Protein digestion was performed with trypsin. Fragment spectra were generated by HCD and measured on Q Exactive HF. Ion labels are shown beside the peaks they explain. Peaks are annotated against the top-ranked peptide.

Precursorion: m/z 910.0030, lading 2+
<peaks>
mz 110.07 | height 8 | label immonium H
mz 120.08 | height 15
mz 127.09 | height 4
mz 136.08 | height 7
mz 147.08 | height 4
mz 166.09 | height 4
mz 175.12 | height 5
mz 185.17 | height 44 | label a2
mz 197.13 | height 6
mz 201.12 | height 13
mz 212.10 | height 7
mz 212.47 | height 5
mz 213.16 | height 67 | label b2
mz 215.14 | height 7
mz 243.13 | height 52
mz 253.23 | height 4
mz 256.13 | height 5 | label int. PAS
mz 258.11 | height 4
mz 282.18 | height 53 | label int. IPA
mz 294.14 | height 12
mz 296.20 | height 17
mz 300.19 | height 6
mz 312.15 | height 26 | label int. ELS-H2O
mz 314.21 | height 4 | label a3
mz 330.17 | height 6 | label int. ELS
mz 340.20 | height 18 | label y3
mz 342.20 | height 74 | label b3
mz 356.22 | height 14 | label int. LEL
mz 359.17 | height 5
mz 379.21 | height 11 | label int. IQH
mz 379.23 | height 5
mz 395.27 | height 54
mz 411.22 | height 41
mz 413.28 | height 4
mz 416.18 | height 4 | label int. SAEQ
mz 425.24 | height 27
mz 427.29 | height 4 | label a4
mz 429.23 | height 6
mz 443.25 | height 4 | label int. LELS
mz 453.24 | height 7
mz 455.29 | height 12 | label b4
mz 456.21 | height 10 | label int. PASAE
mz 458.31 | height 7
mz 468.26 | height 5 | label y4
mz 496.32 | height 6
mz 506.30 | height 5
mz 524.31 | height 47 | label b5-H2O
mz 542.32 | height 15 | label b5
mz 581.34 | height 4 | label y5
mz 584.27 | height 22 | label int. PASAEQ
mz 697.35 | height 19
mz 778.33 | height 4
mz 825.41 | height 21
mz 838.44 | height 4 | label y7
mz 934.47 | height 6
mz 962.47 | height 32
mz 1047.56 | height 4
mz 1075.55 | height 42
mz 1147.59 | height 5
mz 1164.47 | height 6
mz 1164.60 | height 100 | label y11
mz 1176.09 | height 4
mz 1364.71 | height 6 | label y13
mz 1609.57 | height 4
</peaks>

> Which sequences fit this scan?
VLELSIPASAEQIQHLA
Assignment confidence: confident